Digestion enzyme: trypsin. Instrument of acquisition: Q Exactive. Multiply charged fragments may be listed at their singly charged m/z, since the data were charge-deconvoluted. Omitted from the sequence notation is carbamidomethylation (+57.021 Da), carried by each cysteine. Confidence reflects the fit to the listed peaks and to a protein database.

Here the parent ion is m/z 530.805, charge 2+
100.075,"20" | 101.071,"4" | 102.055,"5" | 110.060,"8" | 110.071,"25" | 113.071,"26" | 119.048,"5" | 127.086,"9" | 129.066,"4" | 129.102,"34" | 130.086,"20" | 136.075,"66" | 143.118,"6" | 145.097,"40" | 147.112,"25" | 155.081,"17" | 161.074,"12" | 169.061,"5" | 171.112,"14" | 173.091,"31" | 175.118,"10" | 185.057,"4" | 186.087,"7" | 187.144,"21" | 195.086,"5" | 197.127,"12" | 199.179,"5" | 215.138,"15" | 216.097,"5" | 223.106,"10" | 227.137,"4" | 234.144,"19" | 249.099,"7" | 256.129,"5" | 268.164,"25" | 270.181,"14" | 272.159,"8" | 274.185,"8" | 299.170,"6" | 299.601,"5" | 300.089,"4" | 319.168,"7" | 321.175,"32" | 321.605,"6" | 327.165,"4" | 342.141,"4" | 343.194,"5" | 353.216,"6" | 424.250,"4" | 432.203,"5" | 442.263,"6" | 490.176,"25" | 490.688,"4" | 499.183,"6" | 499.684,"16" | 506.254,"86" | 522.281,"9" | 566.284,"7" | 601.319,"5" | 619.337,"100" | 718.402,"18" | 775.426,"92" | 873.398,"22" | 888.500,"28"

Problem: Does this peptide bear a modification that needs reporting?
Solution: No, none.

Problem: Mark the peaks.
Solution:
147.112  y1
234.144  y2
321.175  y3
506.254  y5
619.337  y6
718.402  y7
775.426  y8
173.091  b2
343.194  b4
442.263  b5
129.102  y1-H2O
130.086  y1-NH3
432.203  y4-NH3
155.081  b2-H2O
268.164  b3-H2O
424.250  b5-H2O
145.097  a2
143.118  int LG-CO
171.112  int LG
186.087  int GQ
187.144  int TL-CO
197.127  int TL-H2O
215.138  int TL
216.097  int QS
270.181  int LGV
272.159  int TLG
299.170  int LGQ
101.071  imm. Q

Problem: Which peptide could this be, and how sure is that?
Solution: {"ATLGVLGQSSK": "99%"}

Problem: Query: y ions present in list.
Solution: y1, y2, y3, y5, y6, y7 and y8.

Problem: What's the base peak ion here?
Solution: The signal at m/z 619.337 corresponds to y6, namely the last 6 residues (LGQSSK), charge 1+.

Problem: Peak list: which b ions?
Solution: b2, b4 and b5.